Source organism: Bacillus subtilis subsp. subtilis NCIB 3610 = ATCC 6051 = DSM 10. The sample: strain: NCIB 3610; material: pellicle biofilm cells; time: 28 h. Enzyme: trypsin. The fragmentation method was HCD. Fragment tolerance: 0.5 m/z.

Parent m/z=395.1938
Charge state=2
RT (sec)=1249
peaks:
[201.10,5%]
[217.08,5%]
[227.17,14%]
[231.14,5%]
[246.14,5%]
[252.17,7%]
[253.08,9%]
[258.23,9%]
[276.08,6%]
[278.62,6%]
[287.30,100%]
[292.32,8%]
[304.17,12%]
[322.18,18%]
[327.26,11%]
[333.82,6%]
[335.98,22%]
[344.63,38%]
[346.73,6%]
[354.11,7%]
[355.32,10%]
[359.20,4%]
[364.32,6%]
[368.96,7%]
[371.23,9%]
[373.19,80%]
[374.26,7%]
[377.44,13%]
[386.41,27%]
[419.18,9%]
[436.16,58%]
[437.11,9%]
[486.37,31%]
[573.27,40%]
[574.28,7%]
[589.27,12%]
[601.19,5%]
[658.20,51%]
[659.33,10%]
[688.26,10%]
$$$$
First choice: MGDIPEK - 0.99
Molecular formula: C33H56N8O12S | Monoisotopic mass: 788.3738 Da | Explained intensity: 33% | Cleavages seen: 4 of 6 | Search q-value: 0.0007 | From protein: Putative sulfurtransferase YtwF (ytwF, O32072) | Residues: 45-51 | Species: Bacillus subtilis | Residues whose order the peaks leave open: P5-K7
Annotation: y3 = 373.19, y4 = 486.37, y5 = 601.19, y6 = 658.20, b3 = 304.17, y2-H2O = 258.23, parent-H2O(2+) = 386.41, y3 iso1 = 374.26, y6 iso1 = 659.33